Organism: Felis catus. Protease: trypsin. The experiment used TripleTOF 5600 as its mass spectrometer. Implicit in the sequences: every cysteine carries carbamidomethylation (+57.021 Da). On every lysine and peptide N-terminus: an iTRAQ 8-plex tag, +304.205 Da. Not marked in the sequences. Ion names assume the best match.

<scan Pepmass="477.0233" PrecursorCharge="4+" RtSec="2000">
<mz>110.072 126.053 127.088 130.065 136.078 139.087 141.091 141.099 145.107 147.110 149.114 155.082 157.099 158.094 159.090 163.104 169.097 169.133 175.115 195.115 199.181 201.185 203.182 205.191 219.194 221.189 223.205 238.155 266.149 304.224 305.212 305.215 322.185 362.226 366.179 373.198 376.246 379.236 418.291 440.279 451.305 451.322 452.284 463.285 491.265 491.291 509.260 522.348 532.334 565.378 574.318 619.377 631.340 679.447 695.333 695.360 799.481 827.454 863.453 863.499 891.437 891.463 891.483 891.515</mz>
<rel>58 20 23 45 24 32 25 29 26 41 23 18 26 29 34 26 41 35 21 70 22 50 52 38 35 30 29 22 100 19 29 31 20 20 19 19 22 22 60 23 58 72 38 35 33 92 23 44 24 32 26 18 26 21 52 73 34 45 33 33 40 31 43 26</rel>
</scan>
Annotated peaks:
imm. W	159.090
tag ion	305.212
y1	451.322
b1	491.291
y2	522.348
y3-NH3	619.377
b3	695.360
b5	891.463
Sequence: WM[+15.9949]GPVPPAINAK
Conf.: 0.90
Molecular formula: C74[13C]14H141N21[15N]2O21S | Calculated mass: 1904.0803 Da | Backbone bonds with an ion: 5 of 11 | Neutral mass: 1904.064 Da | Residues whose order the peaks leave open: M2-G3, P4-V5, P6-N10